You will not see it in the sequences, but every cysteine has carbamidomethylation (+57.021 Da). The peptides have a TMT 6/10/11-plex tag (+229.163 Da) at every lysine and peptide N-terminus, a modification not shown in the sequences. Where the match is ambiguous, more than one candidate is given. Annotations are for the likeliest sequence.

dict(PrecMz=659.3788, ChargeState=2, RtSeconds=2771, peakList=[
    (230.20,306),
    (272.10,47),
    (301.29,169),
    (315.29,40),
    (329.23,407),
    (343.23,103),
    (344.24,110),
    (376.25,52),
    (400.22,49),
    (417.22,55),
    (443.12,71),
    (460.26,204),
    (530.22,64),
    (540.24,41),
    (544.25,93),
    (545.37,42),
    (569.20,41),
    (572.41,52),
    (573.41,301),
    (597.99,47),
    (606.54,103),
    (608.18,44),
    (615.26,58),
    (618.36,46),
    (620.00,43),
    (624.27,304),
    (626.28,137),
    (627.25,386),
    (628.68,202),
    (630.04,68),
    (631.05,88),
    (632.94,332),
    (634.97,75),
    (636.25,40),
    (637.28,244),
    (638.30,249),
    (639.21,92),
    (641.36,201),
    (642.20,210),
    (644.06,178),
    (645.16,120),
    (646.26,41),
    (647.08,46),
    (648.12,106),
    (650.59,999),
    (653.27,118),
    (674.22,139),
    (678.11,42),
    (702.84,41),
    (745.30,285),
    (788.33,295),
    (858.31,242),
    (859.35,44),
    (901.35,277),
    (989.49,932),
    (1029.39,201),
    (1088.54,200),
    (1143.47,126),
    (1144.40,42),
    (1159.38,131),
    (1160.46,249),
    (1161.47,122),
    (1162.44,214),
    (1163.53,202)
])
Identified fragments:
m/z 417.22: y3
m/z 530.22: y4
m/z 644.06: y5
m/z 745.30: y6
m/z 858.31: y7
m/z 989.49: y8
m/z 329.23: b1
m/z 460.26: b2
m/z 573.41: b3
m/z 674.22: b4
m/z 788.33: b5
m/z 901.35: b6
m/z 1029.39: b7
m/z 1143.47: b8
m/z 272.10: y2-NH3
m/z 400.22: y3-NH3
m/z 627.25: y5-NH3
m/z 301.29: a1
m/z 650.59: precursor-H2O^2
m/z 859.35: y7 isotope
m/z 1144.40: b8 isotope
Proposed sequence: VMLTNIQNR
Certainty: 99%
Modifications: only the fixed ones
Calculated mass: 1316.7437 Da
Mass error: -0.5 ppm
Bonds covered: 8 of 8
Order not shown by the fragments: none

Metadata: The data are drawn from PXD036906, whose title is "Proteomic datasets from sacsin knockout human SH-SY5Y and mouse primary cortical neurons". Organism of origin: Mus musculus. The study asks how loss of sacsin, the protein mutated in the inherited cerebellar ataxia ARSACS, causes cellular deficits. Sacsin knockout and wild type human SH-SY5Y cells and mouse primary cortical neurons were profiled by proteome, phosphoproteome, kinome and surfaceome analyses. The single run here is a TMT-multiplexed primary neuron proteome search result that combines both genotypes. The peptides result from digestion with trypsin. Fragmented by CID. Fragment tolerance: 0.5 m/z.